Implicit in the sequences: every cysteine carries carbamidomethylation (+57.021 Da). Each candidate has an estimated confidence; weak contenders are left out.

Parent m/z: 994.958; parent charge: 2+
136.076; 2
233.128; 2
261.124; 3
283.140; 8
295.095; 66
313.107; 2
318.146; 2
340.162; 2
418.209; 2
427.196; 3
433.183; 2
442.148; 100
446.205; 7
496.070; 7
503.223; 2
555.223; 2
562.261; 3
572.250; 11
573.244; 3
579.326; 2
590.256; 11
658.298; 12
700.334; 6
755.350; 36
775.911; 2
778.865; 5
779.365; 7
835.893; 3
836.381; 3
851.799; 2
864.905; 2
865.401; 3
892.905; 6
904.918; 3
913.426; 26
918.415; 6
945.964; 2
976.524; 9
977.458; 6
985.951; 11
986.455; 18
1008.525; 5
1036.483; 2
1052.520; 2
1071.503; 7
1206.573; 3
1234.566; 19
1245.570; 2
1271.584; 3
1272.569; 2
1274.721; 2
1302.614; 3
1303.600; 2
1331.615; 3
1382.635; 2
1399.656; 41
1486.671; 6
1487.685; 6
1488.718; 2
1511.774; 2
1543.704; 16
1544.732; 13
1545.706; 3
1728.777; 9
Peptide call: YPGQGSPGGNRYPPQGGGGW (confident)
Molecular formula: C88H121N27O27
Matched intensity: 57%
Backbone bonds with an ion: 14 of 19
Organism: Homo sapiens
Residues whose order the peaks leave open: G9-R11, P14-Q15
Fragment assignments: 136.076 imm. Y, 233.128 a2, 261.124 b2, 283.140 int(PGQ), 318.146 b3, 340.162 int(PGQG), 418.209 a4, 427.196 int(PGQGS), 433.183 y5, 446.205 b4, 503.223 b5, 562.261 a6, 572.250 b6-H2O, 590.256 b6, 658.298 y7, 700.334 y14 2+, 755.350 y8, 778.865 b15 2+, 779.365 b15 2+ 13C, 835.893 b17 2+, 836.381 y17 2+, 864.905 y18 2+, 865.401 y18 2+ 13C, 892.905 b19 2+, 904.918 y19-NH3 2+, 913.426 y19 2+, 918.415 y9, 985.951 prec-H2O 2+, 986.455 prec-NH3 2+, 1071.503 b11, 1206.573 a12, 1234.566 b12, 1245.570 y12, 1302.614 y13, 1331.615 b13, 1382.635 y14-NH3, 1399.656 y14, 1486.671 y15, 1487.685 y15 13C, 1543.704 y16, 1728.777 y18

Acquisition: The analysed material came from Homo sapiens. Conditions of this sample: strain: MDA-MB-231 bone tropic 1833 subclone; material: conditioned medium (secretome); treatment: hypoxia (1% oxygen); time: 24 h; medium: serum-free DMEM; method: label-free. Fragmented by HCD.